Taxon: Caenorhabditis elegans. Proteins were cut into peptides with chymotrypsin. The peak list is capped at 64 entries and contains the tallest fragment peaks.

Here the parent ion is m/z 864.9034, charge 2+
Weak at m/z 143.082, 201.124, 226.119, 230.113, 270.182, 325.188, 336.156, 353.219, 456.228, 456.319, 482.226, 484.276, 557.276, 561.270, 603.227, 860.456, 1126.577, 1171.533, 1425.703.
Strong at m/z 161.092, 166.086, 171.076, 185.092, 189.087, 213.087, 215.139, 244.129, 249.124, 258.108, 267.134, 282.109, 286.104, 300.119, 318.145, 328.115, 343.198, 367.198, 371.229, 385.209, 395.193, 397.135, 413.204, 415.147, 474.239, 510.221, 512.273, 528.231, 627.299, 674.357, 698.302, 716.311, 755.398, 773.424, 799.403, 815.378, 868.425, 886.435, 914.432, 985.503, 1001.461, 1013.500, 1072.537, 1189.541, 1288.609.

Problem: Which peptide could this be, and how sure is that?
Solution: STDPDSLVDKMVSSTF - 0.99

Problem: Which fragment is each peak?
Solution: 161.092 (a2+), 166.086 (y1+), 171.076 (b2-H2O+), 189.087 (b2+), 249.124 (y2-H2O+), 267.134 (y2+), 282.109 (internal-PDS-H2O), 286.104 (b3-H2O+), 300.119 (internal-PDS), 328.115 (internal-DPD), 336.156 (y3-H2O+), 343.198 (internal-VDK), 413.204 (internal-PDSL), 415.147 (internal-DPDS), 474.239 (internal-VDKM), 512.273 (internal-PDSLV), 603.227 (b6+), 627.299 (internal-PDSLVD), 698.302 (b7-H2O+), 716.311 (b7+), 799.403 (y7+), 815.378 (b8+), 914.432 (y8+), 1013.500 (y9+), 1126.577 (y10+), 1171.533 (b11-H2O+), 1189.541 (b11+), 1288.609 (b12+), 1425.703 (y13+)

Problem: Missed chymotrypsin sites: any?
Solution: Missed cleavage count: 1; located after L7.

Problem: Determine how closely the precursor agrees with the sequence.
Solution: -0.1 ppm, based on a calculated m/z of 864.9035.

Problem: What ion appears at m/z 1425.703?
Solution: Peak at m/z 1425.703, assigned y13+: the last 13 residues (PDSLVDKMVSSTF), charge 1+.